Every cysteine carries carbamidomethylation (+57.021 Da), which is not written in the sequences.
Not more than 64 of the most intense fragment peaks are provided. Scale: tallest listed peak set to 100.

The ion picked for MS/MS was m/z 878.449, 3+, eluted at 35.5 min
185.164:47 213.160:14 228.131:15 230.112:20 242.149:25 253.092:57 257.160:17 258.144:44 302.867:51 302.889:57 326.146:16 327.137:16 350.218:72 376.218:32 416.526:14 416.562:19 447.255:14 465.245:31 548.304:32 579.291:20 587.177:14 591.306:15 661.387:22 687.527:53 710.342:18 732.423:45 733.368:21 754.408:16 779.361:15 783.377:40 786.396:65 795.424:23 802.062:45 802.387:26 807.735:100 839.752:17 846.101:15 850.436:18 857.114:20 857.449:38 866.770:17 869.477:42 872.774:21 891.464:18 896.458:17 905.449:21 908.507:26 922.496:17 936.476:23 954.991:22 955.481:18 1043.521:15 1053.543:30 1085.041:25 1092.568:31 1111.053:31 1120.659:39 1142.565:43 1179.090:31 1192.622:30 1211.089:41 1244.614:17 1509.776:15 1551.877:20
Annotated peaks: none made
Top hit: unassigned
Measured neutral mass: 2632.325 Da

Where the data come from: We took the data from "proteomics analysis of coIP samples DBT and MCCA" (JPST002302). Organism: Mus musculus. Proteolysis was carried out with trypsin. Acquired on Q Exactive with HCD.